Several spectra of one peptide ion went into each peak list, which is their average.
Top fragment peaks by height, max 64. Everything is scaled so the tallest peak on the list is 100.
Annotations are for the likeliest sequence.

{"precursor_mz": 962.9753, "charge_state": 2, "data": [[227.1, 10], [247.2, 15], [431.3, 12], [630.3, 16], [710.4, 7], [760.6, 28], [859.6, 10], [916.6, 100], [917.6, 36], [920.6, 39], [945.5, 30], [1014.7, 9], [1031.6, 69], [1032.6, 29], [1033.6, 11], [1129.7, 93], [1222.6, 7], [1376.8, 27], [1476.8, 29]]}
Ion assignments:
  760.6 y8
  859.6 y9
  916.6 y10
  1031.6 y11
  1476.8 y15
  710.4 b6
  1014.7 y11-17
  431.3 b4-18
  917.6 y10 isotope
  1032.6 y11 isotope
Putative IDs:
- FSLTTC(cam)SPN(deam)GVAITAAGTR: 90%
Molecular formula: C81H133N23O29S | Calculated monoisotopic mass: 1923.9360 Da

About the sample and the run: Source species: Zea mays. The technique used to fragment the peptides was HCD. MS2 resolution: low (0.5 m/z tolerance).